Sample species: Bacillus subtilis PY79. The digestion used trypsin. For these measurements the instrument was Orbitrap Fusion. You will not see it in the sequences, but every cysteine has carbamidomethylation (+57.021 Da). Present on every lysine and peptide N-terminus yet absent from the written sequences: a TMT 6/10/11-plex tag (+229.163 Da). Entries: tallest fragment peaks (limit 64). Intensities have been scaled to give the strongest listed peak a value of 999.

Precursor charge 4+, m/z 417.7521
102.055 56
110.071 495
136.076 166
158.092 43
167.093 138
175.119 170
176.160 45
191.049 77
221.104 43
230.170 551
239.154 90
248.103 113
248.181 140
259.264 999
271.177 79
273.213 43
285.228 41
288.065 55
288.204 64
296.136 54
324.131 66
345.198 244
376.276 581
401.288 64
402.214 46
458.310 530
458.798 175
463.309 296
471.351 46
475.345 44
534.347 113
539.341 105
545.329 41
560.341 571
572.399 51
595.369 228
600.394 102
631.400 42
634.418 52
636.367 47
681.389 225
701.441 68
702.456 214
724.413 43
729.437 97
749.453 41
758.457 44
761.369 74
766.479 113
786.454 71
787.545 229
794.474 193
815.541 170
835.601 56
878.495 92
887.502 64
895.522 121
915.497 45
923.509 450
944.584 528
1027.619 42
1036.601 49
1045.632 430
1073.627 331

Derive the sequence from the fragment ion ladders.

The precursor has m/z 417.7521 and charge 4+, which gives a neutral mass of 1666.979 Da.

y ions: C-terminus first, starting mass water plus a proton (19.018):
y1 175.119: +156.101 = R
y2 288.204: +113.085 = L/I
y3 401.288: +113.084 = L/I
y4 458.310: +57.022 = G
y5 595.369: +137.059 = H
y6 724.413: +129.044 = E
From the final y ion to the whole peptide (MH+): 943.57 = a gap of unknown composition

b ions, from the N-terminus, starting at a proton (1.007):
b1 345.198: +344.191 = possibly D, after taking off the terminal +229.16
b2 702.456: +357.258 = K(+229.16)
b3 815.541: +113.085 = L/I
b4 944.584: +129.043 = E
b5 1073.627: +129.043 = E

These singly charged ions give only part of the sequence: [344.191]KLEEHGLLR. Any L could be I.

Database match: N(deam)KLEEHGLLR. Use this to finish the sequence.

344.191 = (tmt)-N(deam) (calculated 344.190)
The whole peptide comes to 1666.977 Da, against 1666.979 measured.

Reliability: confident, 99%
Explained peaks: 102.06 [E immonium], 110.07 [H immonium], 158.09 [y1-NH3], 175.12 [y1], 230.17 [intact tag], 271.18 [y2-NH3], 288.20 [y2], 324.13 [int. EHG], 345.20 [b1], 401.29 [y3], 458.31 [y4], 595.37 [y5], 600.39 [int. KLE], 702.46 [b2], 724.41 [y6], 729.44 [int. KLEE], 787.55 [a3], 815.54 [b3], 944.58 [b4], 1045.63 [a5], 1073.63 [b5]